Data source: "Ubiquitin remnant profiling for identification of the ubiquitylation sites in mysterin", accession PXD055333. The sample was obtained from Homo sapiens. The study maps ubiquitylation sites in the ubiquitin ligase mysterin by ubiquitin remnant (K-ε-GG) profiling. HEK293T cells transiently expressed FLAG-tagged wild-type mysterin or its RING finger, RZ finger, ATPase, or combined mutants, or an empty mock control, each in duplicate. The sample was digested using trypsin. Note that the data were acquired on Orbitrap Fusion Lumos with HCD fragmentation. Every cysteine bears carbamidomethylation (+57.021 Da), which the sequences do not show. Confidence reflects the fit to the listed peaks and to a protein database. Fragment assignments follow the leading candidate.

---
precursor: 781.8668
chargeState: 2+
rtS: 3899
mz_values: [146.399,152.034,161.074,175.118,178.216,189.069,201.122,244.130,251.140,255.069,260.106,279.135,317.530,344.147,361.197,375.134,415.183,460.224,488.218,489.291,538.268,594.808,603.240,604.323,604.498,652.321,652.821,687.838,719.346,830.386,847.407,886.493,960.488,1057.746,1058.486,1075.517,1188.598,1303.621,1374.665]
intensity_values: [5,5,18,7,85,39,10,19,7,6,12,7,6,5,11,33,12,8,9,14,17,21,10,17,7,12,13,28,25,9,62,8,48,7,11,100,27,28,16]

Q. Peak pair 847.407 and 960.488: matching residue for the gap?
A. A residue mass of 113.084, that of leucine or isoleucine (L/I), matches the observed gap of 113.081.

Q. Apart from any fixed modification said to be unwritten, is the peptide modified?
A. No, none.

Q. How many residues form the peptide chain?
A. Length: 13 residues.

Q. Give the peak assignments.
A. a2+ at 161.074, y1+ at 175.118, b2+ at 189.069, int(DK) at 244.130, b3+ at 260.106, int(DID) at 344.147, y2+ at 361.197, b4+ at 375.134, int(ADID) at 415.183, a5+ at 460.224, b5+ at 488.218, y3+ at 489.291, y8++ at 538.268, y9++ at 594.808, b6+ at 603.240, y4+ at 604.323, y10++ at 652.321, y10++ isotope at 652.821, y11++ at 687.838, y5+ at 719.346, y6-NH3+ at 830.386, y6+ at 847.407, y7+ at 960.488, y8-NH3+ at 1058.486, y8+ at 1075.517, y9+ at 1188.598, y10+ at 1303.621, y11+ at 1374.665

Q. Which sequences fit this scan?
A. GMADIDIQDDKWR - very high, 99%